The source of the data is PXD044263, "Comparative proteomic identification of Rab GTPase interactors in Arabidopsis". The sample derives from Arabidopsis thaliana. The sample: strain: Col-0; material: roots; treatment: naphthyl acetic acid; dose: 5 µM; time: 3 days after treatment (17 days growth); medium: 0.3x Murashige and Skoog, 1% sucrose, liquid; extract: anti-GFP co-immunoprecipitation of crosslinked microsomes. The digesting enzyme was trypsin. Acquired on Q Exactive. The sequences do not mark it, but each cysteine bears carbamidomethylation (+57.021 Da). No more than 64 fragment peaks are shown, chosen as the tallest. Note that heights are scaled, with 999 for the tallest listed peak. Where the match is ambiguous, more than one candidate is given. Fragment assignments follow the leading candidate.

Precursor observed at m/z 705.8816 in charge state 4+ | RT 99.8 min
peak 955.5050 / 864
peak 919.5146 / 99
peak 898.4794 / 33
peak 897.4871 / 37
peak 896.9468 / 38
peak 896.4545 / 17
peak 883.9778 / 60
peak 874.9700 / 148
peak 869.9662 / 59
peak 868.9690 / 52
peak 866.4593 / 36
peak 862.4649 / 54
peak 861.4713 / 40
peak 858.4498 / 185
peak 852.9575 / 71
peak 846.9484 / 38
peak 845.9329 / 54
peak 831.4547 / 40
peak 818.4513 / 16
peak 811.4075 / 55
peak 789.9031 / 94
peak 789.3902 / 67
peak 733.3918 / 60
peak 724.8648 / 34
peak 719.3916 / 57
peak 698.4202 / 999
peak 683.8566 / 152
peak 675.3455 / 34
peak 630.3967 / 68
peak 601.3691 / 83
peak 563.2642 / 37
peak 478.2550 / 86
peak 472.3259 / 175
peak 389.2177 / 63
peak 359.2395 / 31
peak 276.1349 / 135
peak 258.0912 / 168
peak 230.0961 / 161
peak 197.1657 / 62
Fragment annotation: 359.2395: y3; 472.3259: y4; 601.3691: y5; 698.4202: y6; 858.4498: y7; 955.5050: y8; 478.2550: y8²⁺; 811.4075: y14²⁺; 630.3967: b5; 683.8566: b11²⁺; 733.3918: b12²⁺; 883.9778: b15²⁺; 719.3916: y13-NH3²⁺; 675.3455: b11-NH3²⁺; 831.4547: b14-H2O²⁺; 874.9700: b15-H2O²⁺; 230.0961: PC-CO internal; 258.0912: PC internal; 276.1349: FQ internal; 389.2177: IFQ internal
Likeliest peptide: KIFQILNQTIEVLTSVPCPELALR, carrying a calcium ion in place of two protons (+37.947 Da) at an undetermined site
Chance of being right: 40%
Not ruled out: none of these [60%]
Precursor neutral mass: 2819.497 Da